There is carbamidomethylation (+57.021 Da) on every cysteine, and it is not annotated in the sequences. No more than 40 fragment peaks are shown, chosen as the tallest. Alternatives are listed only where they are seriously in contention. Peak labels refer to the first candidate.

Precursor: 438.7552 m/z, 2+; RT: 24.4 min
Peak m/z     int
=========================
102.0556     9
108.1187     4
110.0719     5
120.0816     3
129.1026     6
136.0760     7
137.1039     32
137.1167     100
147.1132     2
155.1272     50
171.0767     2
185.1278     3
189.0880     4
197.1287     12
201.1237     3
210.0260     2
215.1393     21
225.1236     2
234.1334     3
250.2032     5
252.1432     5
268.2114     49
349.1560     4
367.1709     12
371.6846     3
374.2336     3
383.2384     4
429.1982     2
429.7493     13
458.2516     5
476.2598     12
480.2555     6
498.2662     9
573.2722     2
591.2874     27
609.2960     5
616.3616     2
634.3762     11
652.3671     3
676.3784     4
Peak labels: 155.1272 is y1, 268.2114 is y2, 383.2384 is y3, 498.2662 is y4, 634.3762 is y5, 374.2336 is y6^2, 609.2960 is b5, 137.1167 is y1-18, 250.2032 is y2-18, 480.2555 is y4-18, 616.3616 is y5-18, 225.1236 is b2-18, 476.2598 is b4-18, 591.2874 is b5-18, 102.0556 is a1, 215.1393 is a2, 429.7493 is p-18^2, 252.1432 is internal K[+8.0142]D, 367.1709 is internal K[+8.0142]DD
Peptide call: ELK[+8.0142]DDLK[+8.0142]
Confidence in the match: 99%
Mods: a heavy SILAC label on K3 and a heavy SILAC label on K7; Calculated mass: 875.4935 Da; Mass error: +2.7 ppm; Intensity explained: 76%; Cleavages seen: 6 of 6; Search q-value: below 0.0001; From protein: Annexin A3 (ANXA3, P12429); Protein positions: 67-73; Stretches of unproven order: none

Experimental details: Digestion enzyme: trypsin. Instrument: Q Exactive (fragmentation by HCD).